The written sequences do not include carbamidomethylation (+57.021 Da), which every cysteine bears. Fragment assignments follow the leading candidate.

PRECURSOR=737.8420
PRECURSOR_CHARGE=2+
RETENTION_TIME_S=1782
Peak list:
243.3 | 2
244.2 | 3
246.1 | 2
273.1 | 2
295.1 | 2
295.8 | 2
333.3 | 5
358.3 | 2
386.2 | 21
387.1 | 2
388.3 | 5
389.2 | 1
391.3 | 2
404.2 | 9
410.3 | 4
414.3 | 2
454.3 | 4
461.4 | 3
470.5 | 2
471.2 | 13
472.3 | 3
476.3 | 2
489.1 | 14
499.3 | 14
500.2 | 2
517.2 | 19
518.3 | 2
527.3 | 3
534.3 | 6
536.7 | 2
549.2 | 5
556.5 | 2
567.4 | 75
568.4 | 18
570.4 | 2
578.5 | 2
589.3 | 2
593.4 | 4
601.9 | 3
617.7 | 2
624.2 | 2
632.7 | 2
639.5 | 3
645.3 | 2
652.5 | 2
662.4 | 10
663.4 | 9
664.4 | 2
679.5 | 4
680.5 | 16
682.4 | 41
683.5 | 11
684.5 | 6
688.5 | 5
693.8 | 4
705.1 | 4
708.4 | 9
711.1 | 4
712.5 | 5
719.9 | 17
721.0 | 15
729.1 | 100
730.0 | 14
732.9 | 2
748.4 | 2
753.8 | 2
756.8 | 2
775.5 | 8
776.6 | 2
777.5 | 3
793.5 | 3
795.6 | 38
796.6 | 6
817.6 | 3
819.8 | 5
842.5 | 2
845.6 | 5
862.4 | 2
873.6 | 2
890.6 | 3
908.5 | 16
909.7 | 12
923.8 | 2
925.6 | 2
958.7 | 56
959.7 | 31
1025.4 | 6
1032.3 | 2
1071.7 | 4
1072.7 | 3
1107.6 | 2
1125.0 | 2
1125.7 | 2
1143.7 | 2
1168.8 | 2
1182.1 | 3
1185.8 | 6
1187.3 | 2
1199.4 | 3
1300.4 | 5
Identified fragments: 333.3 -> y3 | 386.2 -> b3-H2O | 404.2 -> b3 | 499.3 -> b4-H2O | 517.2 -> b4 | 518.3 -> b4 isotope | 567.4 -> y5 | 568.4 -> y5 isotope | 593.4 -> y10²⁺ | 652.5 -> a5 | 662.4 -> b5-H2O | 680.5 -> b5 | 682.4 -> y6 | 683.5 -> y6 isotope | 729.1 -> precursor-H2O²⁺ | 775.5 -> b6-H2O | 777.5 -> y7-H2O | 793.5 -> b6 | 795.6 -> y7 | 796.6 -> y7 isotope | 890.6 -> b7-H2O | 908.5 -> b7 | 958.7 -> y8 | 959.7 -> y8 isotope | 1071.7 -> y9 | 1125.7 -> b9-NH3 | 1185.8 -> y10
Candidates, best first:
1. ECNIYLDPHSAR | 0.99
Modifications: only the fixed ones | Calculated mass: 1473.6671 Da | Precursor error: +1.6 ppm | Share of listed intensity explained: 65% | Source protein: Inosineuridine preferring nucleoside hydrolase family protein (ACA1_101060, L8GG65) | Taxon: Acanthamoeba castellanii | Precursor neutral mass: 1473.669 Da | Residues the ladder does not order: E1-C2, P8-H9, S10-R12

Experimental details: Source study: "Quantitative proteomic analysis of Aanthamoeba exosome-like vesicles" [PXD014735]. Sampled organism(s): Acanthamoeba castellanii. The study characterises extracellular vesicles released by the free-living amoeba Acanthamoeba castellanii and tests their effects on host cells. Vesicles purified from culture supernatant were profiled by label-free LC-MS/MS proteomics in a single run. Protein cleavage by trypsin. These are CID spectra acquired on LTQ Orbitrap. MS2 resolution: low (0.5 m/z tolerance).